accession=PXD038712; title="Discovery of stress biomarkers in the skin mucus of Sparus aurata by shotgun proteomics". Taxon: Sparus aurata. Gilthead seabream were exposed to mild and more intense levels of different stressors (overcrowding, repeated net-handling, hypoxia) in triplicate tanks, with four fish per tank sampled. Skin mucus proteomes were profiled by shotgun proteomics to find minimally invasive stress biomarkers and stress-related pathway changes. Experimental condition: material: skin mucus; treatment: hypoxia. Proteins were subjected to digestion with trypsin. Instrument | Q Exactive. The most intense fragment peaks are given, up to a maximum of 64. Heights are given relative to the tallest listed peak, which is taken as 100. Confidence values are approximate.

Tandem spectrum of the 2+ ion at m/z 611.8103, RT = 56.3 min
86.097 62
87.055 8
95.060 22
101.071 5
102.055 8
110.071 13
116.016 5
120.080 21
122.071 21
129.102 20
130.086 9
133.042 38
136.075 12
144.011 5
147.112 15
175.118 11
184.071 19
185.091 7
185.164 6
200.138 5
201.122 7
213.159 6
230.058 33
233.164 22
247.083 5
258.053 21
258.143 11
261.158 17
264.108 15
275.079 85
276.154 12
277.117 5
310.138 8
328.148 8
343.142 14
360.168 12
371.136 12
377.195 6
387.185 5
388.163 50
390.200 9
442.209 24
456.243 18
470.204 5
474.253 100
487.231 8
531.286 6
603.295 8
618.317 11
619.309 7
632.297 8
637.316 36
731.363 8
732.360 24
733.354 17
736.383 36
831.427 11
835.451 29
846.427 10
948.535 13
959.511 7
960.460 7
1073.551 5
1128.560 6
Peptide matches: {"C[Carbamidomethyl]NLVVYPTEK": 0.99}
Modifications: carbamidomethylation on C1 | Chemical formula: C54H87N13O17S | Source protein: LIM and SH3 domain protein 1 (LASP1, A0A671W8L0) | Protein positions: 8-17 | Taxon: Sparus aurata | Observed mass: 1221.606 Da | Residues whose order the peaks leave open: C1-N2, P7-T8
Fragment annotation: 474.253 [y4] | 275.079 [b2] | 86.097 [immonium L/I] | 388.163 [b3] | 133.042 [a1] | 637.316 [y5] | 736.383 [y6] | 835.451 [y7] | 258.053 [b2-NH3] | 129.102 [y1-H2O] | 456.243 [y4-H2O] | 147.112 [y1] | 948.535 [y8] | 276.154 [y2] | 136.075 [immonium Y] | 360.168 [a3] | 371.136 [b3-NH3] | 258.143 [y2-H2O] | 130.086 [y1-NH3] | 102.055 [immonium E] | 603.295 [precursor-NH3++] | 87.055 [immonium N] | 328.148 [PTE internal] | 487.231 [b4] | 310.138 [PTE-H2O internal] | 619.309 [y5-H2O] | 213.159 [LV internal] | 185.164 [LV-CO internal] | 247.083 [a2] | 470.204 [b4-NH3]